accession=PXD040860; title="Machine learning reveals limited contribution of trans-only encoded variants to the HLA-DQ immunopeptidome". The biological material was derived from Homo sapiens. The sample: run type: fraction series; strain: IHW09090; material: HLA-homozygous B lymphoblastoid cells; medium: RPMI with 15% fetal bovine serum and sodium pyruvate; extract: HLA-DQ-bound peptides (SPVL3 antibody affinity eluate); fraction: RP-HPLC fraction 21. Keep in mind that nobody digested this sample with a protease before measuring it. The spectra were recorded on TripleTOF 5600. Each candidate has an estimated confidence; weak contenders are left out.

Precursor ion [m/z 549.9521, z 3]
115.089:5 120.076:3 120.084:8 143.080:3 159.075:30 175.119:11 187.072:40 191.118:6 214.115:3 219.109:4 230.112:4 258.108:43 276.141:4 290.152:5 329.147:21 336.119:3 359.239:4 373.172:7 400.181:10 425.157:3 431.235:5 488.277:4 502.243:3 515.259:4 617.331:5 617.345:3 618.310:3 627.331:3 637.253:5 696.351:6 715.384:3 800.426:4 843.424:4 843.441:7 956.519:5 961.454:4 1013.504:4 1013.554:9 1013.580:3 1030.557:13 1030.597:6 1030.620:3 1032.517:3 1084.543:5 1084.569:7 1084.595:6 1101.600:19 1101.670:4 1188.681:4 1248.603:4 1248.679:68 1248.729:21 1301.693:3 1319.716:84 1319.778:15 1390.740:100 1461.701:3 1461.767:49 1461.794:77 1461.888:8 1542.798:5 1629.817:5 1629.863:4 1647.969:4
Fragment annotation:
| m/z | ion |
|---|---|
| 175.119 | y1 |
| 359.239 | y3 |
| 488.277 | y4 |
| 617.331 | y5 |
| 1030.557 | y9 |
| 1101.600 | y10 |
| 1248.679 | y11 |
| 1319.716 | y12 |
| 1390.740 | y13 |
| 1461.794 | y14 |
| 187.072 | b2 |
| 258.108 | b3 |
| 329.147 | b4 |
| 400.181 | b5 |
| 843.424 | y7-NH3 |
| 956.519 | y8-NH3 |
| 1013.554 | y9-NH3 |
| 1084.569 | y10-NH3 |
| 1301.693 | y12-H2O |
| 1013.504 | b11-H2O |
| 159.075 | a2 |
| 230.112 | a3 |
| 143.080 | int. AA |
| 290.152 | int. AAF |
Candidate: DAAAAFAGLSREEALR
Confidence in the match: 99%
Other contenders: none found
Chemical formula: C70H114N22O24; Monoisotopic mass: 1646.8376 Da; Mass error: -1.9 ppm; Intensity explained: 70%; Protein's organism: Homo sapiens; Observed mass: 1646.834 Da